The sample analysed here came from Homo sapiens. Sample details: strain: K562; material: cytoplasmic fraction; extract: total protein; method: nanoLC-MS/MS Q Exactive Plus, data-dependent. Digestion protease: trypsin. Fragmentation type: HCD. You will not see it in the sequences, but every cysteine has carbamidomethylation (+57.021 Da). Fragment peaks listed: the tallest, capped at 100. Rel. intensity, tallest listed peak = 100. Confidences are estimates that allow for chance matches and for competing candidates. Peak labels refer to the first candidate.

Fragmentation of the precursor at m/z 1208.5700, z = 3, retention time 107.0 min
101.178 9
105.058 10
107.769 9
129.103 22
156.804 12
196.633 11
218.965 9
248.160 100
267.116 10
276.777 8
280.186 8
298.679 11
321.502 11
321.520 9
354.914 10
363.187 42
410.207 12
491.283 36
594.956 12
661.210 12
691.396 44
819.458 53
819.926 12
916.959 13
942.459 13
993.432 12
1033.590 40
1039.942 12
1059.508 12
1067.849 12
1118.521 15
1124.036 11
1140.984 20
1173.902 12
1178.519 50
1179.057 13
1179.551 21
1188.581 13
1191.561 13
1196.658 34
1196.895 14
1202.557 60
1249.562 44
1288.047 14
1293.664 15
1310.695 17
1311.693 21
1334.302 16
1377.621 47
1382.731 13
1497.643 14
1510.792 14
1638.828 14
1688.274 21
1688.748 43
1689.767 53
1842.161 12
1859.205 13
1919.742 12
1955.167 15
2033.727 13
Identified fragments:
* 129.10 = y1-H2O
* 248.16 = y2
* 267.12 = a2
* 363.19 = y3
* 491.28 = y4
* 691.40 = y6
* 819.46 = y7
* 819.93 = y14++
* 942.46 = y16++
* 1033.59 = y9
* 1059.51 = y18++
* 1178.52 = b9
* 1179.06 = y20-NH3++
* 1179.55 = y20-NH3++ iso1
* 1196.66 = y10
* 1202.56 = prec-NH3+++
* 1249.56 = b10
* 1293.66 = y11-NH3
* 1310.70 = y11
* 1311.69 = y11 iso1
* 1377.62 = b11
* 1638.83 = y14
* 1688.27 = b28++
First choice: MYEQQRDNLAQQSFNMEQANYTIQSLKDTK via the M+1 peak
P(correct): 0.80
Could also be: MYEQQRDNLAQQ[+0.9840]SFNMEQANYTIQSLKDTK (0.10)
Source protein: Charged multivesicular body protein 5 (CHMP5, Q9NZZ3)
Taxon: Homo sapiens